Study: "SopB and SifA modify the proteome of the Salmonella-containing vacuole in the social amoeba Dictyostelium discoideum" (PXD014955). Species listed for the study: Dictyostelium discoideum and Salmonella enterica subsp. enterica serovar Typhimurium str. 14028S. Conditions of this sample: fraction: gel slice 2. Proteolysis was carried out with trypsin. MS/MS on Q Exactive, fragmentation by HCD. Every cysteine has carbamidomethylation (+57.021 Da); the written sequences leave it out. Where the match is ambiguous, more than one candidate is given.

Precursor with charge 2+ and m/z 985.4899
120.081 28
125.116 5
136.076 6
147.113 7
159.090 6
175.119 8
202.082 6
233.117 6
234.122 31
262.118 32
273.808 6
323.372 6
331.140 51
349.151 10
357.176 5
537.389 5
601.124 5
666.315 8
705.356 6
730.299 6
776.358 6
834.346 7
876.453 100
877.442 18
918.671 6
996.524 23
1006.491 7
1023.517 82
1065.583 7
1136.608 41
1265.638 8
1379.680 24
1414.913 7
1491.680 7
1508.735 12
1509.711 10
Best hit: NFSIENEIFPINTFER (0.99)
Modifications: none
Precursor error: +3.6 ppm
Share of listed intensity explained: 73%
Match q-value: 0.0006
From protein: PH domain-containing protein (DDB_G0272765, Q86L43)
Species: Dictyostelium discoideum
Measured neutral mass: 1968.965 Da
Residues whose order the peaks leave open: N1-F2, P10-I11, N12-E15
Annotation:
| m/z | ion |
|---|---|
| 120.081 | immonium F |
| 175.119 | y1 |
| 234.122 | a2 |
| 262.118 | b2 |
| 331.140 | b3-H2O |
| 349.151 | b3 |
| 357.176 | IEN internal |
| 666.315 | y5 |
| 876.453 | y7 |
| 1006.491 | y8-NH3 |
| 1023.517 | y8 |
| 1136.608 | y9 |
| 1265.638 | y10 |
| 1379.680 | y11 |
| 1508.735 | y12 |